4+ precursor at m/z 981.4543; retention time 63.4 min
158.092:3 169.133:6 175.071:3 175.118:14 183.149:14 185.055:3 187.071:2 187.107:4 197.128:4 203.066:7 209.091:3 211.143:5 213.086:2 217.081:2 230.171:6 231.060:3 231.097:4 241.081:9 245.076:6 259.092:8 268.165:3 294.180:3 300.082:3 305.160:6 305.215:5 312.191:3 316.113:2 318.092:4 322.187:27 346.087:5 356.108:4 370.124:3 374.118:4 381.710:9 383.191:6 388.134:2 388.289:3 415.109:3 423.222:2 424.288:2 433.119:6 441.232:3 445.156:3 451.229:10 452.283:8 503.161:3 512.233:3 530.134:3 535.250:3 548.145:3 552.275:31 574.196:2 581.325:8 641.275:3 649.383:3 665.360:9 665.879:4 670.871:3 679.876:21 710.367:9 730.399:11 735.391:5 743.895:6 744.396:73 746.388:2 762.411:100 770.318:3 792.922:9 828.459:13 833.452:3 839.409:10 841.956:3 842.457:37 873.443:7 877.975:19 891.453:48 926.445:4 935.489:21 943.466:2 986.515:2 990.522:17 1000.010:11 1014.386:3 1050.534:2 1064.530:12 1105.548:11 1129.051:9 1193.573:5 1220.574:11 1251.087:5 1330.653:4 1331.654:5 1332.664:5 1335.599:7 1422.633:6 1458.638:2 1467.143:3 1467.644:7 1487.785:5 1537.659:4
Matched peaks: y6 762.41, b7²⁺ 744.40, y7 891.45, b9²⁺ 842.46, y4 552.28, y2 322.19, b11²⁺ 935.49, b6²⁺ 679.88, b10²⁺ 877.98, y8 990.52, y1 175.12, internal PI-CO 183.15, b13²⁺ 1064.53, b12²⁺ 1000.01, y9 1105.55, y10 1220.57, b4 839.41, y3 451.23, b14²⁺ 1129.05, internal EE-H2O 241.08, y6²⁺ 381.71, y5 665.36, b8²⁺ 792.92, b3 710.37, internal EE 259.09, b1 452.28, b2 581.33, y7-H2O 873.44, y11 1335.60, internal DS 203.07, b20²⁺+i 1467.64, internal DE 245.08, internal DSDD 433.12, y2-NH3 305.16, internal PVAD 383.19, internal PV-CO 169.13, y12 1422.63, b16²⁺ 1251.09, cleaved tag 305.22, internal PI 211.14, b15²⁺ 1193.57, internal DDD 346.09, b7 1487.79, b7-H2O²⁺ 735.39, internal PV 197.13, y13 1537.66, internal DEE-H2O 356.11, internal DSD 318.09, internal TE 231.10, internal DEE 374.12, b5 926.45, internal PVADEE 641.28, internal DD 231.06, internal PIT 312.19, internal ADEE 445.16, internal PVADE 512.23, b6-H2O²⁺ 670.87, y1-NH3 158.09, b20²⁺ 1467.14, internal EPIT 441.23, internal EEE-H2O 370.12, internal DSD-H2O 300.08, internal DS-CO 175.07, internal PIT-H2O 294.18, b9-H2O²⁺ 833.45, internal PVA 268.17, internal DS-H2O 185.06, internal ESK(tmtpro) 649.38, internal DEEE 503.16, y4-NH3 535.25, internal ADE 316.11, internal EEE 388.13, internal AD 187.07, internal ES 217.08, b20-NH3²⁺ 1458.64, internal TE-H2O 213.09, a1 424.29
Suggested sequence: (tmtpro)-FEEESK(tmtpro)EPVADEEEEDSDDDVEPITEFR - high, 99%
Precursor mass error: -1.4 ppm
Backbone bonds with an ion: 27 of 27
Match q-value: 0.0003
From protein: Methylosome subunit pICln (CLNS1A, P54105)
Protein's organism: Homo sapiens

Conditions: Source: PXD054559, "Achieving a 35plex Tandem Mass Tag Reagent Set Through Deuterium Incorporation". Sample source (organism): Homo sapiens. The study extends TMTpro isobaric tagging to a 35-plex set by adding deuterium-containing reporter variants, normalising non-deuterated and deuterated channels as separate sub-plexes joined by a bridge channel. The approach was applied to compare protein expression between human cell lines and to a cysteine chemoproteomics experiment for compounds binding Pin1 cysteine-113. The sample: material: cells. Protease used: trypsin. MS/MS fragmentation: HCD.